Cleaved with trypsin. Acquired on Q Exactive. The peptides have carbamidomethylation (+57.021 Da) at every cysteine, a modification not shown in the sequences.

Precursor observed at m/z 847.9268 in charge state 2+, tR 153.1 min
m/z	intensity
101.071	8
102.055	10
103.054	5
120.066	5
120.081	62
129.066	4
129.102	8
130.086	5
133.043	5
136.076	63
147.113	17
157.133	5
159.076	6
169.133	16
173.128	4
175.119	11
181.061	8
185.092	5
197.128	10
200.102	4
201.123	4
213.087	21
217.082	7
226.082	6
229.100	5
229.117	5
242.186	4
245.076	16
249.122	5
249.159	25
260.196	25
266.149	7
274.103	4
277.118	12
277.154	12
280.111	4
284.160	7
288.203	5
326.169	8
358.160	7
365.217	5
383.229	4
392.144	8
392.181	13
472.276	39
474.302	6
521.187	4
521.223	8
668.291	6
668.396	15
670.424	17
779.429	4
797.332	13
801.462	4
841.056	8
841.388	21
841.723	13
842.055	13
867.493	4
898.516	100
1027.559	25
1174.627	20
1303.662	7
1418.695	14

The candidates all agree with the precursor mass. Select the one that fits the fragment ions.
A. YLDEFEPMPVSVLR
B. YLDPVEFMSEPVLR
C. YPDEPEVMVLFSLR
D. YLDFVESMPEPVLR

A, i.e. YLDEFEPMPVSVLR. Matched ions (b and y): 15 for A, 6 for B, 2 for C and 6 for D.

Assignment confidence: almost certain, 99%
Peak assignments: {"y1": 175.12, "y2": 288.20, "y4": 474.30, "y6": 670.42, "y7": 801.46, "y8": 898.52, "y9": 1027.56, "y10": 1174.63, "y11": 1303.66, "y12": 1418.70, "b2": 277.15, "b3": 392.18, "b4": 521.22, "b5": 668.29, "b6": 797.33, "a2": 249.16, "internal PV-CO": 169.13, "internal PV": 197.13, "internal LD-CO": 201.12, "internal DE-CO": 217.08, "internal PM": 229.10, "internal LD": 229.12, "internal DE": 245.08, "internal EF-CO": 249.12, "internal PVS-H2O": 266.15, "internal EF": 277.12, "internal PVS": 284.16, "internal LDE": 358.16, "internal PVSV": 383.23, "internal DEF": 392.14, "internal DEFE": 521.19, "immonium E": 102.06, "immonium F": 120.08, "immonium Y": 136.08}